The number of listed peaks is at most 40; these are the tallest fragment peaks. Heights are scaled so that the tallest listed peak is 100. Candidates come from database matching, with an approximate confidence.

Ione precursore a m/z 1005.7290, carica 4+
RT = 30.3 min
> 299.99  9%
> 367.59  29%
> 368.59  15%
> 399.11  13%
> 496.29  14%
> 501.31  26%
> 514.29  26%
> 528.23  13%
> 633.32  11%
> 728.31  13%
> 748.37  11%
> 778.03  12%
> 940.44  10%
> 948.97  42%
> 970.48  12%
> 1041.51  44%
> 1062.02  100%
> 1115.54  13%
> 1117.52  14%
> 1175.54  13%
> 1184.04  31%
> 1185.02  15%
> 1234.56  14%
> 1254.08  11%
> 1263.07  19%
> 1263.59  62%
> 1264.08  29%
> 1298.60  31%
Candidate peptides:
- VNTKAPETEAPASQAGTDEPEPEGTAVQVQENQDTRPK, probable
Molecular formula: C166H267N49O67 | Precursor mass error: -3.1 ppm | Backbone bonds with an ion: 12 of 37 | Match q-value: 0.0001 | Measured neutral mass: 4018.887 Da | Order not shown by the fragments: V1-A5, P6-E9, P11-Q14, D18-E19, P20-E21, P22-E23, G24-V29, Q30-D34, T35-K38
Peaks accounted for:
496.29,b5-H2O
501.31,y4
514.29,b5
528.23,PETEA internal
748.37,b15(2+)
940.44,b19-H2O(2+)
948.97,y17(2+)
970.48,b9
1041.51,b10
1062.02,y19(2+)
1115.54,y9
1117.52,y20-H2O(2+)
1175.54,b23(2+)
1184.04,y21(2+)
1234.56,y22(2+)
1254.08,y23-H2O(2+)
1263.07,y23(2+)
1298.60,y24(2+)

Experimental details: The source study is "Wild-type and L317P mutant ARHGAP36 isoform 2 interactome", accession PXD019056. Derived from Mus musculus. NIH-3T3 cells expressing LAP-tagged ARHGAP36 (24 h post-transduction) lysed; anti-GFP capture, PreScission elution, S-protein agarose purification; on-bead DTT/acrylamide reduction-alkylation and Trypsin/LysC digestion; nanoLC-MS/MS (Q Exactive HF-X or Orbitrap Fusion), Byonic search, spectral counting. Sample details: strain: NIH-3T3; material: fibroblast cells; treatment: retroviral transduction of ARHGAP36-LAP; time: 24 hours after transduction; medium: DMEM with 10% calf serum; extract: LAP tandem affinity purification (anti-GFP and S-protein beads), on-bead digest. Proteins were digested with trypsin.